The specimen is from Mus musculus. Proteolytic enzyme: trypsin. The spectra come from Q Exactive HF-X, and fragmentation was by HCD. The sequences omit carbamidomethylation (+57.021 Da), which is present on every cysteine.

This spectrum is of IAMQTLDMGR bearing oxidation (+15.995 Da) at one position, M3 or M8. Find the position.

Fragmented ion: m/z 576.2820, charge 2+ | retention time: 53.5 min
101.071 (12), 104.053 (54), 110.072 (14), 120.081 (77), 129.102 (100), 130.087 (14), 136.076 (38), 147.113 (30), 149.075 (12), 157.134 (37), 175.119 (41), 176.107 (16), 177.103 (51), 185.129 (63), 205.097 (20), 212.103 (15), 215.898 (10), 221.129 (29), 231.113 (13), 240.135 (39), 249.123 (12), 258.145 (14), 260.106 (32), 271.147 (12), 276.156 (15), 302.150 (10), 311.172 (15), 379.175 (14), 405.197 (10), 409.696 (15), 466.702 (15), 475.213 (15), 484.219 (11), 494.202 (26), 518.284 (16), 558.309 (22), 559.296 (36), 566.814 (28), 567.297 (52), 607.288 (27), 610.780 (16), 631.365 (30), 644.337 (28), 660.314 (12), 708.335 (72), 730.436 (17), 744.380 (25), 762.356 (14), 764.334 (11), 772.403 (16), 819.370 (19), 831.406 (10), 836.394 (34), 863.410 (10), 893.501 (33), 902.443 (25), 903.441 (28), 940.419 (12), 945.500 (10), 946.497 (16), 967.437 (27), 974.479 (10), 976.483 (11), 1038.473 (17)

The modification must be on M8, not on M3, to fit y5 at 607.288, y6 at 708.335 and y7 at 836.394. The modification lies on M8, hence IAMQTLDM[Oxidation]GR.

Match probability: 0.99
Fragment annotation:
175.119	y1
379.175	y3
494.202	y4
607.288	y5
708.335	y6
836.394	y7
967.437	y8
484.219	y8++
1038.473	y9
185.129	b2
644.337	y6-CH4SO
819.370	y7-NH3
409.696	y7-H2O++
903.441	y8-CH4SO
475.213	y8-H2O++
974.479	y9-CH4SO
157.134	a2
101.071	imm. Q
104.053	imm. M